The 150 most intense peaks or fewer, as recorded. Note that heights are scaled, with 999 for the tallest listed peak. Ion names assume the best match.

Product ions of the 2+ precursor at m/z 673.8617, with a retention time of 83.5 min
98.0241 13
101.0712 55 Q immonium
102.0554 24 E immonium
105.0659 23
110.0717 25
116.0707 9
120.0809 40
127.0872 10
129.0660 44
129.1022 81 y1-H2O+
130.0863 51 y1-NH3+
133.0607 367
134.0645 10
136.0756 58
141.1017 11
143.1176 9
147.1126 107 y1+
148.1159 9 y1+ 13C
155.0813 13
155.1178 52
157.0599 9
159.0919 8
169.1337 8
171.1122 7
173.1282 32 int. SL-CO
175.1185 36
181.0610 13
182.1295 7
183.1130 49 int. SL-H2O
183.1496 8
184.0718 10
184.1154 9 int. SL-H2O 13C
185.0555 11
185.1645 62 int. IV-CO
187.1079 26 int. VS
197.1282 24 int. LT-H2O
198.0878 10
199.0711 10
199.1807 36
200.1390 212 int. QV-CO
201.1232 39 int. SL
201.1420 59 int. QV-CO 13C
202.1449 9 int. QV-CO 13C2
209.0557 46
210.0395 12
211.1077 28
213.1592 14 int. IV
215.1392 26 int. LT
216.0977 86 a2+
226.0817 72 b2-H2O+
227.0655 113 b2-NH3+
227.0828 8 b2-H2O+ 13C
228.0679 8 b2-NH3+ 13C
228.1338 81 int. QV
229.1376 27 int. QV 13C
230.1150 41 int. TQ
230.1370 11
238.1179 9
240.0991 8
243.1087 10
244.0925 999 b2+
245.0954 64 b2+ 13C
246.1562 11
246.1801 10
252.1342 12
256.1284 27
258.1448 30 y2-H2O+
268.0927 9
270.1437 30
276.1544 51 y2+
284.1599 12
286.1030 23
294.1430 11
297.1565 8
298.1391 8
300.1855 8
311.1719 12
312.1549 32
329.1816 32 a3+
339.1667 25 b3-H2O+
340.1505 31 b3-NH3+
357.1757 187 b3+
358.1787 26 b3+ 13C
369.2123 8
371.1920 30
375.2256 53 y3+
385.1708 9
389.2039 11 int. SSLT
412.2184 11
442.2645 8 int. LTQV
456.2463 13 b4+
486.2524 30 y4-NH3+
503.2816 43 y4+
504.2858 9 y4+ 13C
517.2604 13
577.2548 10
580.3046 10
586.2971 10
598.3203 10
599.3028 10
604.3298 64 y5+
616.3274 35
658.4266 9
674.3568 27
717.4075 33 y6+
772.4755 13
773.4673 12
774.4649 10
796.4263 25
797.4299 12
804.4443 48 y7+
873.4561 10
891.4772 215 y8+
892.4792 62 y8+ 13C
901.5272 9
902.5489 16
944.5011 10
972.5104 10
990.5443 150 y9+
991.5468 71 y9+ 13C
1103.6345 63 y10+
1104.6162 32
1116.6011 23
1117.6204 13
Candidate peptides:
1. DQIVSSLTQVEK - confident, 99%
Modified residues: none
Formula: C57H99N15O22
Calculated mass: 1345.7089 Da
Share of listed intensity explained: 70%
Cleavages seen: 10 of 11
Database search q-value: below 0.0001
Precursor neutral mass: 1345.709 Da

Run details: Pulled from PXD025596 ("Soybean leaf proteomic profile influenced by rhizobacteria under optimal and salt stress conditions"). The biological material was derived from Glycine max. Soybean seeds were inoculated with the rhizobacteria Rhizobium sp. SL42, Hydrogenophaga sp. SL48, or both, with or without Bradyrhizobium japonicum, and grown under optimal or 150 mM NaCl conditions. Leaf proteomes were compared between inoculated and control plants to study growth promotion and salt stress responses. Recorded for this sample: material: leaf; setting: growth chamber, vermiculite; time: 28 days after planting. Proteins were cut into peptides with trypsin. Acquisition was done on Q Exactive HF.